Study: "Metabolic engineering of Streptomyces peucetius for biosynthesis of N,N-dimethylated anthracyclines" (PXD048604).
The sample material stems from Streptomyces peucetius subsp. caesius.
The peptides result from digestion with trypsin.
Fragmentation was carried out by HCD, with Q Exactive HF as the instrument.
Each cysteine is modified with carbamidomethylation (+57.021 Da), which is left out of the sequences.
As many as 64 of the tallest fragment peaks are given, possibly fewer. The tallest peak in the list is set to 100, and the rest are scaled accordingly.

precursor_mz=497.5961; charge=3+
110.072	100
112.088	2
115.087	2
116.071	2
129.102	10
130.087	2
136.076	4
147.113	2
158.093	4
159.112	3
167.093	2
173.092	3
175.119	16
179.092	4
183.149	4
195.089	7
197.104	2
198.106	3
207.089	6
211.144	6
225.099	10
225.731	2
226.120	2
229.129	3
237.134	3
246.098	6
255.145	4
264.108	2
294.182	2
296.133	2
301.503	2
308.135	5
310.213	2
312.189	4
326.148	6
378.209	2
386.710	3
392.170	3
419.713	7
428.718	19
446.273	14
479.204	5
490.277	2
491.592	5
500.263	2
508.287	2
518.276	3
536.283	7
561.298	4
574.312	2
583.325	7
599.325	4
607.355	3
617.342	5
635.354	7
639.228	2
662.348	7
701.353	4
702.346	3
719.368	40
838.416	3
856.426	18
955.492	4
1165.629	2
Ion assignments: 175.119 is y1 +R, 446.273 is y4 +TVA, 561.298 is y5 +D, 662.348 is y6 +T, 719.368 is y7 +G, 856.426 is y8 +H, 428.718 is y8++, 955.492 is y9 +V, 1165.629 is y11 +PL, 583.325 is y11++, 225.099 is b2 +HS, 326.148 is b3 +T, 536.283 is b5 +PL, 635.354 is b6 +V, 386.710 is b7++ +H, 158.093 is y1-NH3, 229.129 is y2-NH3, 701.353 is y7-H2O, 702.346 is y7-NH3, 838.416 is y8-H2O, 419.713 is y8-H2O++, 574.312 is y11-H2O++, 207.089 is b2-H2O, 308.135 is b3-H2O, 518.276 is b5-H2O, 617.342 is b6-H2O, 197.104 is a2, 508.287 is a5, 607.355 is a6, 491.592 is precursor-H2O+++, 167.093 is internal HG-CO, 183.149 is internal PL-CO, 195.089 is internal HG, 211.144 is internal PL, 237.134 is internal VH, 294.182 is internal TPL-H2O, 310.213 is internal PLV, 312.189 is internal TPL, 110.072 is imm. H, 112.088 is imm. R-NH3
Peptide: HSTPLVHGTDTVAR
Estimated confidence: 99%
Other possibilities: none
Error: +1.8 ppm
Backbone bonds with an ion: 9 of 13
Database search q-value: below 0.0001
Order not shown by the fragments: H1-S2, P4-L5, T11-A13